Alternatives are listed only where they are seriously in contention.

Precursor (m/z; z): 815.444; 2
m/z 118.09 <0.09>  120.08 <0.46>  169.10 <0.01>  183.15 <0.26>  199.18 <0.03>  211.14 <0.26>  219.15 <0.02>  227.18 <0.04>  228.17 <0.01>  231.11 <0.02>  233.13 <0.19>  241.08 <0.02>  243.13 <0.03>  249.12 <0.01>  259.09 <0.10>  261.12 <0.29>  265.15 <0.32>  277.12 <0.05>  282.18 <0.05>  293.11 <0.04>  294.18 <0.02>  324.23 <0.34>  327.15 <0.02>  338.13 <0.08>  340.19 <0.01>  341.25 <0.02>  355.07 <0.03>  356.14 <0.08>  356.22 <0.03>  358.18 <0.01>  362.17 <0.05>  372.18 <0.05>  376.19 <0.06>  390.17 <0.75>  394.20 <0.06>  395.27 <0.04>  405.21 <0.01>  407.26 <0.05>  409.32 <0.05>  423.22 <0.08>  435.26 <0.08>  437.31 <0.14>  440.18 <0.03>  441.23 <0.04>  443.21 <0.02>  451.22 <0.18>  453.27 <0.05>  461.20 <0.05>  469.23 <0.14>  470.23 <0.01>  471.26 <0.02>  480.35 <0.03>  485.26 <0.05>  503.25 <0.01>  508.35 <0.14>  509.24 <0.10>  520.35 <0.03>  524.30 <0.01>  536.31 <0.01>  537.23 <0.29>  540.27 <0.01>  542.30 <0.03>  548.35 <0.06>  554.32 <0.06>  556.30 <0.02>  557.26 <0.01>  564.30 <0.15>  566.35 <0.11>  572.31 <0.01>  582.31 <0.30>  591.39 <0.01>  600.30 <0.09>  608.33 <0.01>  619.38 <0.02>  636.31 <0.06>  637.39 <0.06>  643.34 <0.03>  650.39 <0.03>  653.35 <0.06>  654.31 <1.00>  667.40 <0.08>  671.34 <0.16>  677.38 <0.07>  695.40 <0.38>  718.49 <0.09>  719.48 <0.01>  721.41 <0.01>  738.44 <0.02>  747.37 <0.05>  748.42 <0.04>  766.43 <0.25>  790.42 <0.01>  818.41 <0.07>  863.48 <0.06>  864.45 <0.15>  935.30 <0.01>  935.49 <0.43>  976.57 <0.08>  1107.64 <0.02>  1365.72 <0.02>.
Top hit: EEPILLAPIPYEFV, 99%
Calculated monoisotopic mass: 1628.8702 Da
Share of listed intensity explained: 82%
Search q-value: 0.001
Measured neutral mass: 1628.873 Da
Termini: one end was not made by the enzyme
Stretches of unproven order: none
Peaks accounted for:
118.09  y1 +V
265.15  y2 +F
394.20  y3 +E
557.26  y4 +Y
654.31  y5 +P
864.45  y7 +PI
935.49  y8 +A
259.09  b2 +EE
356.14  b3 +P
469.23  b4 +I
582.31  b5 +L
695.40  b6 +L
766.43  b7 +A
863.48  b8 +P
976.57  b9 +I
1365.72  b12 +PYE
376.19  y3-H2O
636.31  y5-H2O
241.08  b2-H2O
338.13  b3-H2O
451.22  b4-H2O
564.30  b5-H2O
677.38  b6-H2O
748.42  b7-H2O
441.23  a4
554.32  a5
667.40  a6
738.44  a7
169.10  internal AP
183.15  internal PI-CO
199.18  internal IL-CO
211.14  internal PI
227.18  internal IL
233.13  internal PY-CO
249.12  internal EF-CO
261.12  internal PY
277.12  internal EF
282.18  internal LAP
293.11  internal YE
324.23  internal PIL
340.19  internal EPI
390.17  internal PYE
395.27  internal LLAP
437.31  internal PILL
440.18  internal YEF
453.27  internal EPIL
471.26  internal PIPY
503.25  internal IPYE
508.35  internal PILLA
537.23  internal PYEF
600.30  internal PIPYE
747.37  internal PIPYEF
120.08  imm(F)

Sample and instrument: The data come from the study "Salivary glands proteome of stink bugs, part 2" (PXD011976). Sample origin: Nezara viridula. Recorded for this sample: material: salivary glands; sex and stage: mature female; extract: soluble protein extract, trypsin digest. Protease for the digest: trypsin. Mass spectrometer used: Q Exactive Plus.